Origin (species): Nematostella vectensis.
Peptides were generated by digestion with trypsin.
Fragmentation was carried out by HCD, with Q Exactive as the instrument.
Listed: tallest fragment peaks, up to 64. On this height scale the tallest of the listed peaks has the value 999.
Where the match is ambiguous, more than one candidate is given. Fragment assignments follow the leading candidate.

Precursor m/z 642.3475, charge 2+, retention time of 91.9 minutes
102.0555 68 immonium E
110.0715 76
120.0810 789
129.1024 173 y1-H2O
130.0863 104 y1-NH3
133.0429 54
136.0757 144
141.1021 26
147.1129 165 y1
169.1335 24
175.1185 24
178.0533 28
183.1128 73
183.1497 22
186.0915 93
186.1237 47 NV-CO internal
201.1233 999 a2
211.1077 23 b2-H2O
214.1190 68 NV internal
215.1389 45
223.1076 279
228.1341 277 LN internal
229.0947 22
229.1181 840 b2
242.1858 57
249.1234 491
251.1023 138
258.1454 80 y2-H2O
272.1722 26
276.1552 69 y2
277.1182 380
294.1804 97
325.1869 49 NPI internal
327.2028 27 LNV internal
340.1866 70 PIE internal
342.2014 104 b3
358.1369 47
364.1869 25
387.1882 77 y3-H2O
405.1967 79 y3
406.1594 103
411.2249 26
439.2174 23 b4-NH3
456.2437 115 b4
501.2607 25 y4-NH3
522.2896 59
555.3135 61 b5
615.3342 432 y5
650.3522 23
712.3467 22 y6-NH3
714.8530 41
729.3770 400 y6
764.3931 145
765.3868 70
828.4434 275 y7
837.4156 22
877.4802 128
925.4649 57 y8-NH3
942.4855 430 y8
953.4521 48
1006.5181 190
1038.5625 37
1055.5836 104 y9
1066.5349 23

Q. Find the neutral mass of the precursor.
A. The m/z less the proton mass (1.00728), all multiplied by 2, is 1282.680 Da.

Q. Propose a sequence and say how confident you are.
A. DLLNVNPIEEK (very strong)

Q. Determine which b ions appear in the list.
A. b2, b3, b4 and b5.

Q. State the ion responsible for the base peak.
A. m/z 201.1233 is due to a2, that is, the first 2 residues (DL), charge 1+, minus CO.